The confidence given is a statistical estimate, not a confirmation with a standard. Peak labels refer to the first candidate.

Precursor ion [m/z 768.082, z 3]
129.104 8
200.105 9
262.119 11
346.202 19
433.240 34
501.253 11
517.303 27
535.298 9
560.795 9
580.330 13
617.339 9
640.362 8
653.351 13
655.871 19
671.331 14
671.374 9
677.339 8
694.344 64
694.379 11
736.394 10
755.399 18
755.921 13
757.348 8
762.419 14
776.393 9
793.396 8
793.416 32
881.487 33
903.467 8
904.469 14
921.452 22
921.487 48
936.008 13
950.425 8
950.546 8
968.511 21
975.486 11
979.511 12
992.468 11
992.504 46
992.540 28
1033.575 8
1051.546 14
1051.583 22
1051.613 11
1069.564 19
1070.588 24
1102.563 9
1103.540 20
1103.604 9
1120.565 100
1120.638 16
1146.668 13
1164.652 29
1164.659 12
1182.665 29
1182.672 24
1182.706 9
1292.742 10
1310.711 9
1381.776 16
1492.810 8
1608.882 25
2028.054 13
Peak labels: 346.202 -> y3 | 433.240 -> y4 | 694.344 -> y6 | 793.416 -> y7 | 921.487 -> y8 | 992.504 -> y9 | 1120.565 -> y10 | 560.795 -> y10++ | 617.339 -> y11++ | 671.374 -> b7 | 535.298 -> b11++ | 1182.672 -> b12 | 1310.711 -> b13 | 655.871 -> b13++ | 1381.776 -> b14 | 1608.882 -> b16 | 2028.054 -> b20 | 677.339 -> y6-NH3 | 776.393 -> y7-NH3 | 903.467 -> y8-H2O | 904.469 -> y8-NH3 | 975.486 -> y9-NH3 | 1102.563 -> y10-H2O | 1103.540 -> y10-NH3 | 653.351 -> b7-H2O | 950.546 -> b10-H2O | 1051.583 -> b11-H2O | 1164.659 -> b12-H2O | 1292.742 -> b13-H2O | 1492.810 -> b15-NH3 | 1069.564 -> b21-H2O++ | 762.419 -> p-NH3+++ | 262.119 -> internal-NF | 640.362 -> internal-PISTIQ
Top candidate: KPIGSTSPISTIQAQVNFSAQK
Confidence: fairly confident, 90%
Modifications: none
Molecular formula: C101H168N28O33
Calculated monoisotopic mass: 2301.2329 Da
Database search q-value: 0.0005
Species: Mus musculus
Precursor neutral mass: 2301.224 Da
Residues the ladder does not order: K1-S7, P8-T11, N17-F18, Q21-K22

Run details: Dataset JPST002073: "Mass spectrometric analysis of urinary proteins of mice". Sample species: Mus musculus. The study identifies urinary proteins that rise when proximal tubular endocytic uptake via megalin is lost. Urine from conditional megalin knockout mice was compared with control mice, and urine from cilastatin-treated C57BL/6J mice with vehicle-treated mice, with four mice per group and two injections per sample. Sample details: material: urine. The sample was digested using trypsin. Note that the instrument was TripleTOF 5600.